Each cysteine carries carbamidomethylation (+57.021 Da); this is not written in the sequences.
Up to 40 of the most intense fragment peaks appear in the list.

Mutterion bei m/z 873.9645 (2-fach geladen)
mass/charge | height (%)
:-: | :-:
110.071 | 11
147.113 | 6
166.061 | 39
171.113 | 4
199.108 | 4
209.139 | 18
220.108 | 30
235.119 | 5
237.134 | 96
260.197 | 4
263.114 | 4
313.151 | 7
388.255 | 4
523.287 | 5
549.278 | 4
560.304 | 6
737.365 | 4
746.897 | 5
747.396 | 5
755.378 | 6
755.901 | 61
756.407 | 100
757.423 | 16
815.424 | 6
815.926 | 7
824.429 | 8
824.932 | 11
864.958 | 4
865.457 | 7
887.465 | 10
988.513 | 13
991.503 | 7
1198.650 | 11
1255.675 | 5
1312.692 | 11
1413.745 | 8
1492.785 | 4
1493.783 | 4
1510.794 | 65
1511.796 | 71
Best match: VHPTGGPITMPVGDQIK
Posterior probability: 99%
Calculated monoisotopic mass: 1745.9134 Da
Mass error: +0.6 ppm
Matched intensity: 86%
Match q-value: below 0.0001
Source protein: ATP synthase subunit beta (atpD, A0A414L9H7)
Residues: 76-92
Protein's organism: Bacteroides intestinalis
Measured neutral mass: 1745.914 Da
Annotated peaks:
110.071: immonium H
147.113: y(1)+
171.113: int. PT-CO
199.108: int. PT
209.139: a(2)+
235.119: int. HP
237.134: b(2)+
260.197: y(2)+
313.151: int. PTGG
388.255: y(3)+
523.287: int. PTGGPI
549.278: b(6)+
560.304: y(5)+
746.897: y(15)-H2O++
747.396: y(15)-H2O++ 13C
755.901: y(15)++
756.407: y(15)++ 13C
815.424: y(16)-H2O++
815.926: y(16)-H2O++ 13C
824.429: y(16)++
824.932: y(16)++ 13C
864.958: p-H2O++
865.457: p-NH3++
887.465: y(8)+
988.513: y(9)+
991.503: b(10)+
1198.650: y(11)+
1255.675: y(12)+
1312.692: y(13)+
1413.745: y(14)+
1492.785: y(15)-H2O+
1493.783: y(15)-H2O+ 13C
1510.794: y(15)+
1511.796: y(15)+ 13C

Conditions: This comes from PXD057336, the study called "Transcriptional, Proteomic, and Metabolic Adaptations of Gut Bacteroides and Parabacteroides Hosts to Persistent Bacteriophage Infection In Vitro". Digestion: trypsin. How were the spectra acquired? On Orbitrap Exploris 480, using HCD.